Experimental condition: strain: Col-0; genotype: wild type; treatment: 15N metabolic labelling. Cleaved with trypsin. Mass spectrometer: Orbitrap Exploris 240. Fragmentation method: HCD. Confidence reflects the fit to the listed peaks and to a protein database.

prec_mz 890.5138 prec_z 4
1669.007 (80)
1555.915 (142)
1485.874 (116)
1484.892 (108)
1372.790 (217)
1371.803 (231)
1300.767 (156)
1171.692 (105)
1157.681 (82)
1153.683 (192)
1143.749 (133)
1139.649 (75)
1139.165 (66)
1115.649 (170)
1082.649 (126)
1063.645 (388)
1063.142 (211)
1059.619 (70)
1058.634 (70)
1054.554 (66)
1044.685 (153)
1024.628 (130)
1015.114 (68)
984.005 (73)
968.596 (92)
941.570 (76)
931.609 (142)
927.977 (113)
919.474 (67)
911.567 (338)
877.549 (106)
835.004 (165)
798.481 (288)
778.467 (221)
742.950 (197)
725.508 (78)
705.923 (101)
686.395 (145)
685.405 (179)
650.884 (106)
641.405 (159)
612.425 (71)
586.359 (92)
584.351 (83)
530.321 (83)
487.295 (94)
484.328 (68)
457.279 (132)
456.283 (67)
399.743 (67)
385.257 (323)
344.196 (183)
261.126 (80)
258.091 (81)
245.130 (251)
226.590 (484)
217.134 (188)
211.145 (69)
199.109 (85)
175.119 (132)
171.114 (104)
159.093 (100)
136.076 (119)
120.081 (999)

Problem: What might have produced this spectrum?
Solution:
1. TPLPYIIIFGMSTPFVILAIAFANGWIKVPIR: 99%

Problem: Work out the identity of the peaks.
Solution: 175.119 -> y1, 385.257 -> y3, 484.328 -> y4, 612.425 -> y5, 725.508 -> y6, 968.596 -> y8, 1082.649 -> y9, 1153.683 -> y10, 1300.767 -> y11, 650.884 -> y11^2, 1371.803 -> y12, 686.395 -> y12^2, 1484.892 -> y13, 742.950 -> y13^2, 1555.915 -> y14, 778.467 -> y14^2, 1669.007 -> y15, 835.004 -> y15^2, 1063.142 -> y19^2, 199.109 -> b2, 685.405 -> b6, 798.481 -> b7, 911.567 -> b8, 1058.634 -> b9, 1115.649 -> b10, 1372.790 -> y25-NH3^2, 1485.874 -> y27-NH3^2, 171.114 -> a2, 211.145 -> internal PL, 217.134 -> internal PF-CO, 245.130 -> internal PF, 261.126 -> internal PY, 487.295 -> internal LPYI, 584.351 -> internal PLPYI, 641.405 -> internal PFVILA, 120.081 -> imm. F, 136.076 -> imm. Y, 159.093 -> imm. W, 1063.645 -> y19^2 isotope

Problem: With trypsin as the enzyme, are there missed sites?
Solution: The sequence shows 1: after K28.

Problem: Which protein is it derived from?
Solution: Transmembrane protein (Q8L9Q6), residues 94 to 125; it is shared, with other genes numbering 5.